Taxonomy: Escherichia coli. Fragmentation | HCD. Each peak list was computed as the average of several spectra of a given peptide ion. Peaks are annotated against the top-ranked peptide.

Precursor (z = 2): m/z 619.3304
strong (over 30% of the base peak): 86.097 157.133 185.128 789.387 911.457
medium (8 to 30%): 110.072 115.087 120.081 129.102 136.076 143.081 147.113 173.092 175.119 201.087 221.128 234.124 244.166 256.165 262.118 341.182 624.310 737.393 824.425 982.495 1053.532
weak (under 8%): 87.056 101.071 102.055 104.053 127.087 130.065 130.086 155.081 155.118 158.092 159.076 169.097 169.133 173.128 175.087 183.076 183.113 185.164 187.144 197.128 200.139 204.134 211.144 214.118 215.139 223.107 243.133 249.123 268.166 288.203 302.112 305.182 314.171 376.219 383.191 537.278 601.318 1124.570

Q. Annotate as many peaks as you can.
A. y1 (175.119); y4 (537.278); y5 (624.310); y6 (737.393); y7 (824.425); y8 (911.457); y9 (982.495); y10 (1053.532); y11 (1124.570); b2 (185.128); b3 (256.165); y1-NH3 (158.092); a2 (157.133); int AA-CO (115.087); int AA (143.081); int AS (159.076); int AAA (214.118); int FT-CO (221.128); int NF-CO (234.124); int FT (249.123); int NF (262.118); imm. L/I (86.097); imm. N (87.056); imm. F (120.081)

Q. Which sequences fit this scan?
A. LAAASSLSNFTR
Certainty: 99%

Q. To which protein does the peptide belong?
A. Multidrug export protein EmrB (emrB, P0AEJ0), residues 395 to 406.

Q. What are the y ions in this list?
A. y1, y4, y5, y6, y7, y8, y9, y10 and y11.